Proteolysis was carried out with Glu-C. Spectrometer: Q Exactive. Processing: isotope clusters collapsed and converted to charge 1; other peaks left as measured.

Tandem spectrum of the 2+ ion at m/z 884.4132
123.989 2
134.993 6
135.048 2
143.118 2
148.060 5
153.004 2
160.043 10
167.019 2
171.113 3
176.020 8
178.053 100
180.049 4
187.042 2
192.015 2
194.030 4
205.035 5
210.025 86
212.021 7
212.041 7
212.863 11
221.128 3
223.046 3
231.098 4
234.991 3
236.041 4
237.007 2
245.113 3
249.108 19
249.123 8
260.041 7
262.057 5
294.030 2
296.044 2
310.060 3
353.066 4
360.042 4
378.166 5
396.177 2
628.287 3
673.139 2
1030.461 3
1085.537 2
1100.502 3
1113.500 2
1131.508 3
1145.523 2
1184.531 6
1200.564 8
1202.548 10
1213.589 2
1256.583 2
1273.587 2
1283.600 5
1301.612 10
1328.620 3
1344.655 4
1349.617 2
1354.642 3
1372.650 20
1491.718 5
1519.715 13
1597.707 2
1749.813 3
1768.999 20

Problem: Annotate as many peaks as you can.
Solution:
148.060  y1 +E
249.108  y2 +T
396.177  y3 +F
1100.502  y9
1213.589  y10 +I
1328.620  y11 +D
1597.707  y14 +GPD
171.113  b2 +VA
1085.537  b10
1200.564  b11 +D
1301.612  b12 +T
1372.650  b13 +A
1519.715  b14 +F
231.098  y2-18
378.166  y3-18
1283.600  b12-18
1354.642  b13-18
143.118  a2
1344.655  a13
1491.718  a14

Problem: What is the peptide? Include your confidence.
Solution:
* VAGPDDIRNFDTAFTE, 99%

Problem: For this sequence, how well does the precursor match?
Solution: The theoretical m/z is 884.4128, which gives an error of +0.4 ppm.

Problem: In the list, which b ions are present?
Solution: b2, b10, b11, b12, b13 and b14.